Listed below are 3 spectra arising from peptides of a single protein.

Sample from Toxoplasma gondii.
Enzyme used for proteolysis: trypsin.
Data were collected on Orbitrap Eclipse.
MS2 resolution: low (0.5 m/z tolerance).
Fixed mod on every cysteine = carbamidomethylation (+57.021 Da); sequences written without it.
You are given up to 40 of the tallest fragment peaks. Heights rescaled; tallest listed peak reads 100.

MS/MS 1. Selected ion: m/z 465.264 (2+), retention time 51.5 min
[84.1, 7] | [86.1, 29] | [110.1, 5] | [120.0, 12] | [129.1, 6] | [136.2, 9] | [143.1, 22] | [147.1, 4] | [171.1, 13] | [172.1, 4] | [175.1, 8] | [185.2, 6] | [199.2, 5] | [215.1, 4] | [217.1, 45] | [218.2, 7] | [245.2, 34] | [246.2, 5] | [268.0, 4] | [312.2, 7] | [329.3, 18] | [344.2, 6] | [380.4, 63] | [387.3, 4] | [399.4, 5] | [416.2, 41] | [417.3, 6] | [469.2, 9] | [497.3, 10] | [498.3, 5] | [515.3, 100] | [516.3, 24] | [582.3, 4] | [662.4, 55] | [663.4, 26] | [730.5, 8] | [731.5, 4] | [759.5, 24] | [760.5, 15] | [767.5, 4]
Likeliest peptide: GLPFVSPGR, probability 99%
Fragment annotation: 86.1 is imm L/I, 120.0 is imm F, 143.1 is a2, 171.1 is b2, 175.1 is y1, 215.1 is y2-NH3, 312.2 is y3-NH3, 329.3 is y3, 380.4 is y7++, 387.3 is a4, 416.2 is y4, 417.3 is y4 M+1, 497.3 is y5-H2O, 515.3 is y5, 516.3 is y5 M+1, 662.4 is y6, 663.4 is y6 M+1, 759.5 is y7, 760.5 is y7 M+1

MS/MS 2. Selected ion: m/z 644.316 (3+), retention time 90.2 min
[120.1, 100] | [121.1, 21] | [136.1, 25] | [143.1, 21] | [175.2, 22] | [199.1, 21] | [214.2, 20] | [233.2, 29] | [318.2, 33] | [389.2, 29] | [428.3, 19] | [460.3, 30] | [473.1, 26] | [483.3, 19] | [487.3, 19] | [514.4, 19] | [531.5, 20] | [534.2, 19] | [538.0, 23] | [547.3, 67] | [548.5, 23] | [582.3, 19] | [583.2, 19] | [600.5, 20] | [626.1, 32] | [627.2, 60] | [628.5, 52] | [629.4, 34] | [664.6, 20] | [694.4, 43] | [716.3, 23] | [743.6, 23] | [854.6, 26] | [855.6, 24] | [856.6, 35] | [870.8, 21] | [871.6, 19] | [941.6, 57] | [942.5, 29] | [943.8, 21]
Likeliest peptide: AAAAGTASEFLSCFSAITR, probability 99%
Fragment annotation: 120.1 is imm F, 143.1 is b2, 175.2 is y1, 214.2 is b3, 389.2 is y3, 460.3 is y4, 514.4 is b7, 547.3 is y5, 548.5 is y5 M+1, 694.4 is y6, 854.6 is y7, 941.6 is y8, 942.5 is y8 M+1

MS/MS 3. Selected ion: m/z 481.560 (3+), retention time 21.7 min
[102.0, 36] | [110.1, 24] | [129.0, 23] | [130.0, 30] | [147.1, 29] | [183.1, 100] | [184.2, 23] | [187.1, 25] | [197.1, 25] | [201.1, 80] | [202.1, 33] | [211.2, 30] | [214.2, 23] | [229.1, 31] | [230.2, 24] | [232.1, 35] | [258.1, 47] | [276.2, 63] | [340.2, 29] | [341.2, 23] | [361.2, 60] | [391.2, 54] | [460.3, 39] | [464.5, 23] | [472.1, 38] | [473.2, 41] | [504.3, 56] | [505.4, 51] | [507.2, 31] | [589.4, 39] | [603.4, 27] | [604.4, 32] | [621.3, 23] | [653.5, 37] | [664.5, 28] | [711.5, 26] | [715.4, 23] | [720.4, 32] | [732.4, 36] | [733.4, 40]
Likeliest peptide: AWTHADTAEVEGR, probability 99%
Fragment annotation: 110.1 is imm H, 214.2 is y2-H2O, 232.1 is y2, 258.1 is b2, 361.2 is y3, 460.3 is y4, 589.4 is y5

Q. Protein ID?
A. non-specific serine/threonine protein kinase (TGME49_289050, S8EWT9).